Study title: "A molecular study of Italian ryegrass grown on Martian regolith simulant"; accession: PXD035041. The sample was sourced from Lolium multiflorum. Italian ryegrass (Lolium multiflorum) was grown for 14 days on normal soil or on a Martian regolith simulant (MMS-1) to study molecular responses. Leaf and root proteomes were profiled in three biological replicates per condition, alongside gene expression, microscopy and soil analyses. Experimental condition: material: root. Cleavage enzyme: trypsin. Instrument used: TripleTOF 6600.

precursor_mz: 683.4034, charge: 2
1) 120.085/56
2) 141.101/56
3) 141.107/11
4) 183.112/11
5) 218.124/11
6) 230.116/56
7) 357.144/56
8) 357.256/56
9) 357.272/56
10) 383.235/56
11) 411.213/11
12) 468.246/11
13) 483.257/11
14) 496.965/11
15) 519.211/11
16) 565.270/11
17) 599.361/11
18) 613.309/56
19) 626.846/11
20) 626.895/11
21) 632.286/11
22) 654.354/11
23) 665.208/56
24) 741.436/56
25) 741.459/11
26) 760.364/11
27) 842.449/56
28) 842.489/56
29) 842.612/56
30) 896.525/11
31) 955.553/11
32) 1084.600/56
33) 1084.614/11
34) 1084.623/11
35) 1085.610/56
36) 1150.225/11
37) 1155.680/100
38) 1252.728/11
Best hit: IPAEITAALEPIK
Estimated probability: 99%
Molecular formula: C63H108N14O19
Explained intensity: 25%
Measured neutral mass: 1364.792 Da
Ions assigned:
m/z 357.256: y3
m/z 411.213: b4
m/z 599.361: y5
m/z 626.846: y12++
m/z 741.459: y7
m/z 842.489: y8
m/z 955.553: y9
m/z 1084.623: y10
m/z 1155.680: y11
m/z 1252.728: y12